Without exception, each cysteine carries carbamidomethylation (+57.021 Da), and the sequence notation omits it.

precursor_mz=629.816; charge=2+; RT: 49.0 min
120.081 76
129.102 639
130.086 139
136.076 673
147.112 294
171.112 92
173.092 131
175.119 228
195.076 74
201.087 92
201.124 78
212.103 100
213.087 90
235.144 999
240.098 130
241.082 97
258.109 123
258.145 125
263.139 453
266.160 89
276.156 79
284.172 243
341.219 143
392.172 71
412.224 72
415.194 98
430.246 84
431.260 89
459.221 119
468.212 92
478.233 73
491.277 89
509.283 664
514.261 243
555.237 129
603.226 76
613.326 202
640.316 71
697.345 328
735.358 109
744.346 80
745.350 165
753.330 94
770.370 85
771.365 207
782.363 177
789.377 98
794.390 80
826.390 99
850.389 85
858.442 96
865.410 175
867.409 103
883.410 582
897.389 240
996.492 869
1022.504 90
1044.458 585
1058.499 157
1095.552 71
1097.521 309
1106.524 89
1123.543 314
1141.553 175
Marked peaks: 147.11 = y1 +K, 284.17 = y2 +H, 412.22 = y3 +Q, 509.28 = y4 +P, 640.32 = y5 +M, 697.35 = y6 +G, 826.39 = y7 +E, 883.41 = y8 +G, 996.49 = y9 +L, 1095.55 = y10 +V, 263.14 = b2 +YV, 129.10 = y1-H2O, 130.09 = y1-NH3, 266.16 = y2-H2O, 235.14 = a2, 171.11 = internal LG, 136.08 = imm. Y
Matches:
1. YVLGEGMPQHK | 99%
Calculated monoisotopic mass: 1257.6176 Da | Share of listed intensity explained: 50% | Residues whose order the peaks leave open: none

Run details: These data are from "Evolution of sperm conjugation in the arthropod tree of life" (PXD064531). The digesting enzyme was trypsin. Note that the instrument was Orbitrap Fusion Lumos.